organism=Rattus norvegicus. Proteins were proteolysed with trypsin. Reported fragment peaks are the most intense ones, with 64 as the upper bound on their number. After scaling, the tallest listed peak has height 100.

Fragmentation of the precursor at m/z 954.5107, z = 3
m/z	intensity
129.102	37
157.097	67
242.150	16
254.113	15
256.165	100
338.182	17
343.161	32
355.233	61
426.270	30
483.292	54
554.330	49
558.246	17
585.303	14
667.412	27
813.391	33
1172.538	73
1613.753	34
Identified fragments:
* 338.182 = y2 +YR
* 813.391 = y6
* 1172.538 = y9 +PFD
* 1613.753 = y14
* 157.097 = b1 +[Carbamyl]-I
* 256.165 = b2 +V
* 355.233 = b3 +V
* 426.270 = b4 +A
* 483.292 = b5 +G
* 554.330 = b6 +A
* 667.412 = b7 +L
* 129.102 = a1
* 242.150 = internal LQ
* 343.161 = internal PSSA
Interpretation: [Carbamyl]-IVVAGALLQAAVVPSSAVPFDFQAEYR (40%)